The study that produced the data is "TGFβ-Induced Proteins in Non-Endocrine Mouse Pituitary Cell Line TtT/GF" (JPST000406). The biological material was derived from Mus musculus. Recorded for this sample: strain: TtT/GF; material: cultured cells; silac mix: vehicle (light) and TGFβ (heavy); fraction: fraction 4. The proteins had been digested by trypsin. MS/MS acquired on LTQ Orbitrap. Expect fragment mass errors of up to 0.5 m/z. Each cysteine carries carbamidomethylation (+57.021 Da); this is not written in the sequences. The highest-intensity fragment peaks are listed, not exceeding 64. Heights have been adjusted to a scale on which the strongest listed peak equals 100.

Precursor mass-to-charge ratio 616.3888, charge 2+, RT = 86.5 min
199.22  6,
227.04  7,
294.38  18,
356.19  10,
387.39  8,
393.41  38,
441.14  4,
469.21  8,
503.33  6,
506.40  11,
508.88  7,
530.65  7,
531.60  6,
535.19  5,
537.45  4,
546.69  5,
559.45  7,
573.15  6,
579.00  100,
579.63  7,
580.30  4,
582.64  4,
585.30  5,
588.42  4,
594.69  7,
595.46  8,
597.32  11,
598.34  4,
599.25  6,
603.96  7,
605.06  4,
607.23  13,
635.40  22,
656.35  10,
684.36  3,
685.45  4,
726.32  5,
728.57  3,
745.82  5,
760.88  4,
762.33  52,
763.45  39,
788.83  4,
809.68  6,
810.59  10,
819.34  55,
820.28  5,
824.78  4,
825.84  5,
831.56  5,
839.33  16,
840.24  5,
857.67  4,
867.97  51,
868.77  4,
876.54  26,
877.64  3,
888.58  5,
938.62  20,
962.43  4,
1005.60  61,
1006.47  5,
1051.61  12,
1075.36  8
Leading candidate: LLELQELVLR[Label:13C(6)] - 0.99
Chemical formula: C50[13C]6H100N14O16 | Monoisotopic mass: 1230.7643 Da | Precursor mass error: -1.0 ppm | Intensity explained: 43% | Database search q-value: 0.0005 | Taxon: Mus musculus | Order not shown by the fragments: none
Annotated peaks: 199.22 (a2) | 227.04 (b2) | 294.38 (y2) | 356.19 (b3) | 393.41 (y3) | 469.21 (b4) | 503.33 (y8 2+) | 506.40 (y4) | 580.30 (b5-NH3) | 597.32 (b5) | 598.34 (b5 M+1) | 607.23 (precursor-H2O 2+) | 635.40 (y5) | 726.32 (b6) | 763.45 (y6) | 839.33 (b7) | 840.24 (b7 M+1) | 876.54 (y7) | 877.64 (y7 M+1) | 938.62 (b8) | 1005.60 (y8) | 1006.47 (y8 M+1) | 1051.61 (b9)